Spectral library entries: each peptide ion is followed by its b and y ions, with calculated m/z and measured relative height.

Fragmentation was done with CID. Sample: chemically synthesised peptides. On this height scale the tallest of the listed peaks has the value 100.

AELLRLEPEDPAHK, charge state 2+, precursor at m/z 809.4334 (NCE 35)
284.172 3 y2
452.262 53 y4
567.289 4 y5
583.356 3 b5
696.331 2 y6
709.394 8 y12²⁺
736.381 15 b13²⁺
773.915 2 y13²⁺
793.384 14 y7
825.483 17 b7
1035.510 1 y9
1051.578 8 b9
1166.605 100 b10
1334.695 10 b12
1471.754 2 b13

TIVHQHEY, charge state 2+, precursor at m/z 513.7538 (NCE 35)
182.081 8 y1
215.139 34 b2
311.124 4 y2
314.207 7 b3
357.154 13 y5²⁺
358.696 15 b6²⁺
406.688 100 y6²⁺
423.217 99 b7²⁺
448.183 14 y3
451.266 22 b4
463.230 11 y7²⁺
576.241 20 y4
579.325 8 b5
713.300 51 y5
716.384 36 b6
812.369 67 y6
845.426 7 b7

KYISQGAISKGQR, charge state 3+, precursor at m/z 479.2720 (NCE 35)
288.167 3 y5²⁺
292.166 1 b2
344.709 2 y6²⁺
360.199 9 y3
405.250 1 b3
408.738 2 y8²⁺
488.294 3 y4
516.283 20 y10²⁺
572.825 43 y11²⁺
575.326 11 y5
654.357 100 y12²⁺
677.362 1 b6
688.410 4 y6
748.399 4 b7
816.469 2 y8
861.483 2 b8
948.515 1 b9
1031.559 1 y10

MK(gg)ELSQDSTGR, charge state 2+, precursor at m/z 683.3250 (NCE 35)
232.140 4 y2
333.188 6 y3
374.186 29 b2
420.220 28 y4
503.228 34 b3
535.247 24 y5
567.758 5 b9²⁺
616.312 31 b4
617.805 33 y10²⁺
663.306 21 y6
703.344 10 b5
750.338 79 y7
831.403 10 b6
863.422 56 y8
946.430 16 b7
992.464 100 y9
1033.462 4 b8
1134.510 5 b9
1191.531 3 b10
1234.602 1 y10

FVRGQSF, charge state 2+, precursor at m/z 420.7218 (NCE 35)
166.086 80 y1
247.144 23 b2
253.118 65 y2
294.666 3 b5²⁺
338.182 29 b6²⁺
347.188 13 y6²⁺
381.177 3 y3
403.245 89 b3
438.198 3 y4
460.267 5 b4
588.325 90 b5
594.299 74 y5
675.357 100 b6
693.368 12 y6